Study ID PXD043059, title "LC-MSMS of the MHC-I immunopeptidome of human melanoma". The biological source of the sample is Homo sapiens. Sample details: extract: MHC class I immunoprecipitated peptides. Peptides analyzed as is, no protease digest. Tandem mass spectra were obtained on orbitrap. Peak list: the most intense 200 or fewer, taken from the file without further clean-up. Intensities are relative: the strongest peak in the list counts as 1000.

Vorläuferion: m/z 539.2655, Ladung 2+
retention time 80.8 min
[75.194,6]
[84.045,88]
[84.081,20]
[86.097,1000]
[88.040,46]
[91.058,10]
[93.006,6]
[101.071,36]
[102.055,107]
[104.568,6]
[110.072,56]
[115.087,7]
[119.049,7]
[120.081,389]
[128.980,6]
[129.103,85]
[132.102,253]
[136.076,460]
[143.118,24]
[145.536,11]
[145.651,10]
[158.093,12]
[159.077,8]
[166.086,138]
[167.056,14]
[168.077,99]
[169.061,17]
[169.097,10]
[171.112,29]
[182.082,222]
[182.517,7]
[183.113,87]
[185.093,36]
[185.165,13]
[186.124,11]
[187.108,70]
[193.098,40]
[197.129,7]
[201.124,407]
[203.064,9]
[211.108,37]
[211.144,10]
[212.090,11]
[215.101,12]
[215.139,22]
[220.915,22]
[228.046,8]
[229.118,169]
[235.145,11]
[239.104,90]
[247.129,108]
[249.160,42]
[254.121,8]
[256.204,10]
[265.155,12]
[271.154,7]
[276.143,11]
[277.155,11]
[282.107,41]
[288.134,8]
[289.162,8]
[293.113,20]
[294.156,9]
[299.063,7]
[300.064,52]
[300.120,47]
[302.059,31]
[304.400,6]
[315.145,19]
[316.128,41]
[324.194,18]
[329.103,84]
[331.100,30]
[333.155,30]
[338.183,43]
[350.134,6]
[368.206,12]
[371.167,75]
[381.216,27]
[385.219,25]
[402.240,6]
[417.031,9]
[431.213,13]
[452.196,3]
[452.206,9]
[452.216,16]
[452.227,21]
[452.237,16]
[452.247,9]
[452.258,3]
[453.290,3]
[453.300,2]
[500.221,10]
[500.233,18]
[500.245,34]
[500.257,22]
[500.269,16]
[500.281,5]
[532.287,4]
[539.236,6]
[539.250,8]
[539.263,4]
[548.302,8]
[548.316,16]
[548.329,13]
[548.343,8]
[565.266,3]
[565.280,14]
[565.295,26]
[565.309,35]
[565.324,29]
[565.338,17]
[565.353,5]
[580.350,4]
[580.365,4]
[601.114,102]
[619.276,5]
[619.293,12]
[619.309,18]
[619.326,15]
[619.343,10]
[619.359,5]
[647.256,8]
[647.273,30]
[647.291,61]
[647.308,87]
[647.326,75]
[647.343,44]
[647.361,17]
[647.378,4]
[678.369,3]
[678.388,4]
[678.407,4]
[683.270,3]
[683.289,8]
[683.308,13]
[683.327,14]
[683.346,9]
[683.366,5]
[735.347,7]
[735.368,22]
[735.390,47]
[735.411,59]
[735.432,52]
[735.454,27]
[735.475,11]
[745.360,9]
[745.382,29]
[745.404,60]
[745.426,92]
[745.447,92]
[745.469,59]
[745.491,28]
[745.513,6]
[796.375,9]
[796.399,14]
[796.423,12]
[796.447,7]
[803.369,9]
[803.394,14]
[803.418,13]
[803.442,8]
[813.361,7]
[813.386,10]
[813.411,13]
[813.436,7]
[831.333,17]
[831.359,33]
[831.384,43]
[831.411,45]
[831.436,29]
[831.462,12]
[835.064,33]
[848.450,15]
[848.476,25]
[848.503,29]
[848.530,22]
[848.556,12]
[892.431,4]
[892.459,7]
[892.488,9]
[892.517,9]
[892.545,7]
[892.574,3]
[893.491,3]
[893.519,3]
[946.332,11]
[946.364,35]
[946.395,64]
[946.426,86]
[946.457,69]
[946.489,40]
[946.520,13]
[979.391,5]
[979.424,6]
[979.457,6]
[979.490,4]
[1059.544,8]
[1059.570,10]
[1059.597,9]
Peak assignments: y1 +L at 132.102; y2 +D at 247.129; y4 +PS at 431.213; b2 +DL at 229.118; b3 +R at 385.219; b4 +D at 500.245; b5 +F at 647.308; b8 +PSD at 946.426; b2-H2O at 211.108; b7-H2O at 813.386; a1 at 88.040; a2 at 201.124; p^2 at 539.263; int. PSD-H2O at 282.107; int. PSD at 300.120; int. LRDF at 532.287; imm(L/I) at 86.097; imm(F) at 120.081
Best match: DLRDFPSDL
Assignment confidence: 95%
Close rivals: none
Modified residues: none
Chemical formula: C47H72N12O17
Error: +2.4 ppm
Intensity explained: 37%
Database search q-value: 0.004
Source protein: DNA repair protein complementing XP-C cells (XPC, Q01831)
Residues: 98-106
Organism: Homo sapiens
Residues the ladder does not order: D1-L2, P6-S7